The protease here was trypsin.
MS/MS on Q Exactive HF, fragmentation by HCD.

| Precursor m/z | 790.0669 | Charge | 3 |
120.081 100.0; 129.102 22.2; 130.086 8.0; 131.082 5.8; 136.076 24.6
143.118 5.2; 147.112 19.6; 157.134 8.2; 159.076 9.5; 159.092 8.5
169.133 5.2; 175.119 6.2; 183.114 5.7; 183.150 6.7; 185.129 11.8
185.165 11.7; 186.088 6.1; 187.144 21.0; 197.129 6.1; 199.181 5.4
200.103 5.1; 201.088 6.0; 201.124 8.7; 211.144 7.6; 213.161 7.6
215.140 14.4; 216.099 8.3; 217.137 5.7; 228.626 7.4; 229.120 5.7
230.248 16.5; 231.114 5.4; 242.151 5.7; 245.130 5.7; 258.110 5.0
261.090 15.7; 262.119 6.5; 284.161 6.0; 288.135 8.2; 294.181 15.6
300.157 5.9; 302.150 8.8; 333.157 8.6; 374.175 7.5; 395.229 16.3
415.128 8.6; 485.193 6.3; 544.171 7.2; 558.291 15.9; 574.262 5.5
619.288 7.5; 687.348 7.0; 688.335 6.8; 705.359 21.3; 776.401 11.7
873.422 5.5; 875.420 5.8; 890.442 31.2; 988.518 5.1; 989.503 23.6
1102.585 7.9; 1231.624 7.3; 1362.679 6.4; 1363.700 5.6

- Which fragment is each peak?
  147.112 -> y1 +K, 294.181 -> y2 +F, 395.229 -> y3 +T, 558.291 -> y4 +Y, 776.401 -> y6 +AF, 890.442 -> y7 +N, 989.503 -> y8 +V, 1102.585 -> y9 +L, 1231.624 -> y10 +E, 1362.679 -> y11 +M, 159.076 -> b2 +GT, 705.359 -> b7, 129.102 -> y1-H2O, 130.086 -> y1-NH3, 873.422 -> y7-NH3, 288.135 -> b3-H2O, 574.262 -> b6-H2O, 687.348 -> b7-H2O, 688.335 -> b7-NH3, 875.420 -> b9-H2O, 988.518 -> b10-H2O, 131.082 -> a2, 157.134 -> AI-CO internal, 183.114 -> IS-H2O internal, 185.129 -> AI internal, 185.165 -> LV-CO internal, 186.088 -> NA internal, 187.144 -> TI-CO internal, 197.129 -> TI-H2O internal, 201.124 -> IS internal, 213.161 -> LV internal, 215.140 -> TI internal, 216.099 -> NT internal, 217.137 -> IM-CO internal, 245.130 -> IM internal, 261.090 -> ME internal, 262.119 -> FN internal, 333.157 -> NAF internal, 374.175 -> IME internal, 120.081 -> immonium F, 136.076 -> immonium Y

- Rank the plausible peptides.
  GTFNTAISTIMELVNAFYTFK
ID confidence: near certain, 99%

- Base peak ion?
  Ion: immonium F. m/z: 120.081. Corresponds to the immonium ion of phenylalanine.

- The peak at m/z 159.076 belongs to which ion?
  The ion at m/z 159.076 is b2, corresponding to the first 2 residues (GT), charge 1+.

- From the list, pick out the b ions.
  b2 and b7.